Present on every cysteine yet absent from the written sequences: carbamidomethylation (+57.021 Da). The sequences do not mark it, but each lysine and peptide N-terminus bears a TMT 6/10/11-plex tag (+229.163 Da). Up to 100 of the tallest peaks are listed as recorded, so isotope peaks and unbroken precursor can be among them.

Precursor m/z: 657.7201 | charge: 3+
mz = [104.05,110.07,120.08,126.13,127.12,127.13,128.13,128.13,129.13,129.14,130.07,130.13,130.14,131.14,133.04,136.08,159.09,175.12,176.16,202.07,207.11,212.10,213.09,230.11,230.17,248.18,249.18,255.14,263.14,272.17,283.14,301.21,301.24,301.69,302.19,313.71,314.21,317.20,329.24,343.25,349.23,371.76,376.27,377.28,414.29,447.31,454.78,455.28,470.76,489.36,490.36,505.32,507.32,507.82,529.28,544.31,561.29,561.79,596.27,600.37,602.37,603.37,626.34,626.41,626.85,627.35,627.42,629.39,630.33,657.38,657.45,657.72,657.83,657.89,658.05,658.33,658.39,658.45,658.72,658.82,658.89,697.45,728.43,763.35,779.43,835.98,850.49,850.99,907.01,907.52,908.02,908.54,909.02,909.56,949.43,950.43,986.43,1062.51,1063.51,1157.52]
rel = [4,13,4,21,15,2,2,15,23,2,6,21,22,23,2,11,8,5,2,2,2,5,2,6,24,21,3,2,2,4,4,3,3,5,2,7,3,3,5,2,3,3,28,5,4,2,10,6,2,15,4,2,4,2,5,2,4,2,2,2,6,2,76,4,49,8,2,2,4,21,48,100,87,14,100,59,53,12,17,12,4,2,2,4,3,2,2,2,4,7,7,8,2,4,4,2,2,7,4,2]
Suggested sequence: ALWQTEAAELKPR (90%)
Mods: only the fixed ones | Monoisotopic mass: 1970.1355 Da | Precursor error: +1.5 ppm | Share of listed intensity explained: 42% | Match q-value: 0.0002 | Taxon: Oceanidesulfovibrio marinus | Neutral mass: 1970.138 Da | Order taken from the database: T5-E6, A7-E9, L10-K11
Fragment matches:
mz,ion
126.13,reporter
127.12,reporter
127.13,reporter
128.13,reporter
128.13,reporter
129.13,reporter
129.14,reporter
130.13,reporter
130.14,reporter
131.14,reporter
159.09,imm W
175.12,y1
230.17,whole tag
255.14,y2-17
272.17,y2
301.21,b1
371.76,y4^2
414.29,b2
507.32,y7^2
507.82,y7^2 isotope
600.37,b3
657.72,parent^3
658.05,parent^3 isotope
658.39,parent^3 2nd isotope
658.72,parent^3 3rd isotope
728.43,b4
779.43,y11^2
835.98,y12^2
850.49,b11^2
850.99,b11^2 isotope

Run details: Sample: Oceanidesulfovibrio marinus. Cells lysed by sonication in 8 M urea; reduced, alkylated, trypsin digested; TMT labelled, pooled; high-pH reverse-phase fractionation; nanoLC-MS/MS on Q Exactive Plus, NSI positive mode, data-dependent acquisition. Sample conditions: run type: fraction series; strain: CS1; material: cells. The proteins had been digested by trypsin. MS/MS on Q Exactive Plus, fragmentation by HCD.